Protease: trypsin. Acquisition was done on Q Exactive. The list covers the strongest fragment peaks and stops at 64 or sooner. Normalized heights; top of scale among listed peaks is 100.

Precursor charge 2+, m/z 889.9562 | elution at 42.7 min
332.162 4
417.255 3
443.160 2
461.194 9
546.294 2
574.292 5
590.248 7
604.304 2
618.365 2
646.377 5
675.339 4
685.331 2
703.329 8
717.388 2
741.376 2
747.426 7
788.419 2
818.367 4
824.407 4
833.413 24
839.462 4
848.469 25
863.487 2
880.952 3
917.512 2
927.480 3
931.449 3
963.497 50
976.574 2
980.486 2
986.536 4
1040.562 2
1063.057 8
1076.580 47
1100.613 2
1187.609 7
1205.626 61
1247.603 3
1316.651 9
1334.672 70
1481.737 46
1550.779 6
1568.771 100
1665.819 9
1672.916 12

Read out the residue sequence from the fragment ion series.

The precursor sits at m/z 889.9562 with charge 2+, so the neutral mass is 1777.898 Da.

y fragments, read from the C-terminus, starting with one water and one proton (19.018):
y ion 646.377: +627.359 = residues left unassigned
y ion 747.426: +101.049 = T
y ion 848.469: +101.043 = T
y ion 963.497: +115.028 = D
y ion 1076.580: +113.083 = L/I
y ion 1205.626: +129.046 = E
y ion 1334.672: +129.046 = E
y ion 1481.737: +147.065 = F
y ion 1568.771: +87.034 = S
y ion 1665.819: +97.048 = P
From the last y ion to the whole peptide (MH+): 113.09 = L/I

b series, reading in from the N-terminus, initial value a proton (1.007):
b ion 574.292: +573.285 = residues left unassigned
b ion 703.329: +129.037 = E
b ion 931.449: +228.120 = a gap consistent with D + L/I, or E + V
b ion 1247.603: +316.154 = residues left unassigned
End of the b ladder to MH+ - H2O: 513.29 = residues left unassigned

b 1247.603 plus y 646.377 differs from the neutral mass plus two protons by 114.07 = N

That gives LPSFEELDTTN{513.29}; these steps do not settle the rest. I and L are not distinguished.

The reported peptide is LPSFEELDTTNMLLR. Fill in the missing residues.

513.29: MLLR, 513.310 by calculation
Peptide mass: 1777.892 Da (calculated).

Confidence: 0.99
Ions assigned: 332.162: internal-PSF, 546.294: a5+, 574.292: b5+, 590.248: internal-PSFEE, 646.377: y5+, 675.339: a6+, 685.331: b6-H2O+, 703.329: b6+, 741.376: y12++, 747.426: y6+, 824.407: y14-H2O++, 833.413: y14++, 848.469: y7+, 880.952: parent-H2O++, 931.449: b8+, 963.497: y8+, 1076.580: y9+, 1187.609: y10-H2O+, 1205.626: y10+, 1247.603: b11+, 1316.651: y11-H2O+, 1334.672: y11+, 1481.737: y12+, 1550.779: y13-H2O+, 1568.771: y13+, 1665.819: y14+